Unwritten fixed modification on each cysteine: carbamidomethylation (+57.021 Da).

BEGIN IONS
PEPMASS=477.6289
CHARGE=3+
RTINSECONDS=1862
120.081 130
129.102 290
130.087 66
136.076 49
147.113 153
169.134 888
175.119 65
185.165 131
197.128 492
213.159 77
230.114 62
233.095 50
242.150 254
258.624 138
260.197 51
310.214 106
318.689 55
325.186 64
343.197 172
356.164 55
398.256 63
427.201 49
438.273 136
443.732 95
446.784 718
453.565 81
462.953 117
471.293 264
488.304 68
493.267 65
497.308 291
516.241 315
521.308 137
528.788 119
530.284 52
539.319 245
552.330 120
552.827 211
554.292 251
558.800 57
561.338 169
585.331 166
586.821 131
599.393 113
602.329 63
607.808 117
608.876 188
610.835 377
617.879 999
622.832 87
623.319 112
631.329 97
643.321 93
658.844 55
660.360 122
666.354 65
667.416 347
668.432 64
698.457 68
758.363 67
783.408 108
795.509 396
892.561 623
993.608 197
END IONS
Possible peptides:
1. PVLQTPPVKPNLK (0.99)
Modifications: none
Monoisotopic mass: 1429.8657 Da
Precursor error: -0.6 ppm
Explained intensity: 70%
Cleavages seen: 11 of 12
Explained peaks: y(1)-H2O (129.102) | y(1)-NH3 (130.087) | y(1) (147.113) | a(2) (169.134) | int. VL-CO (185.165) | b(2) (197.128) | int. VL (213.159) | int. QT (230.114) | int. LQ (242.150) | y(2) (260.197) | b(3) (310.214) | int. PNL (325.186) | int. LQT (343.197) | y(7) 2+ (398.256) | b(4) (438.273) | y(8) 2+ (446.784) | y(4) (471.293) | y(9)-H2O 2+ (488.304) | y(9) 2+ (497.308) | b(5)-H2O (521.308) | b(5) (539.319) | y(10)-H2O 2+ (552.330) | y(10)-NH3 2+ (552.827) | y(10) 2+ (561.338) | y(5) (599.393) | y(11)-H2O 2+ (608.876) | y(11) 2+ (617.879) | y(12) 2+ (667.416) | y(6) (698.457) | y(7) (795.509) | y(8) (892.561) | y(9) (993.608)

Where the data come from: Sample details: run type: standard. Fragmentation type: HCD. No biological sample was used; the peptides were synthesised.